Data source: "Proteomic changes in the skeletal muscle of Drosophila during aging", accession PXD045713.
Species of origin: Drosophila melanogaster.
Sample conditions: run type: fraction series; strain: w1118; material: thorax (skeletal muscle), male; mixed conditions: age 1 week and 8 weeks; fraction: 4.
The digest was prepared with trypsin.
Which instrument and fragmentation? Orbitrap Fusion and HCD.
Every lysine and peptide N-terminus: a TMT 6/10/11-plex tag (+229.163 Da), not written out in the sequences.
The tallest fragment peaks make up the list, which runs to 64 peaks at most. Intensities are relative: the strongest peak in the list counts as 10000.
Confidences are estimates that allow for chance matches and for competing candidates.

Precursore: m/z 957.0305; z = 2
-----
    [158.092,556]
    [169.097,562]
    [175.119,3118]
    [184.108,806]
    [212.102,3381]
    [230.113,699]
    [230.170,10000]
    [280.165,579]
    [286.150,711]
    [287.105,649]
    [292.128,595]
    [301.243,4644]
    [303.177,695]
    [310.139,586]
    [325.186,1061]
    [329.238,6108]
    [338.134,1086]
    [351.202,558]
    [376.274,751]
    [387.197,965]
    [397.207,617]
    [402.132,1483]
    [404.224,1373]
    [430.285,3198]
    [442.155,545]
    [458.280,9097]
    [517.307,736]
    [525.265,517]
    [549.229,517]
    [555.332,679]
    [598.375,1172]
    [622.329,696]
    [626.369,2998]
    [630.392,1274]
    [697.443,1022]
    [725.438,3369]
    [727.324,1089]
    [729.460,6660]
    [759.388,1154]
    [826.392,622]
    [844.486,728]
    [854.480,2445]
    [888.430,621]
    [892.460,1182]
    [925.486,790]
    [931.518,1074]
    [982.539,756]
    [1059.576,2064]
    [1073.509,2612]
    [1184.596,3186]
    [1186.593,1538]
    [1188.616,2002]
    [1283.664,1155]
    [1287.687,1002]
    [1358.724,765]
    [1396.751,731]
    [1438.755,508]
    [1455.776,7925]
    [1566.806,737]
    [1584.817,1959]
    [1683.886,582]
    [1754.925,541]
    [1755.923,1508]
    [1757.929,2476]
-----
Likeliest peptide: VEPAVEQSDVLITQR (confidence 99%)
Modified residues: only the fixed ones | Error: -0.2 ppm | Backbone bonds with an ion: 14 of 14 | Neutral mass: 1912.046 Da
Interpreted peaks:
mz,ion
230.170,tag ion
458.280,b2
1455.776,y13
729.460,y6
329.238,b1
301.243,a1
212.102,internal-TQ-H2O
725.438,b5
430.285,a2
1184.596,b9
175.119,y1
626.369,b4
854.480,b6
1059.576,y9
1188.616,y10
1584.817,y14
404.224,y3
630.392,y5
598.375,a4
1283.664,b10
931.518,y8
697.443,a5
1287.687,y11
387.197,y3-NH3
1358.724,y12
982.539,b7
1566.806,y14-H2O
517.307,y4
1396.751,b11
844.486,y7
286.150,y2-NH3
230.113,internal-TQ
303.177,y2
555.332,b3
397.207,internal-EPAV
169.097,internal-PA
158.092,y1-NH3
525.265,internal-PAVEQ
1438.755,y13-NH3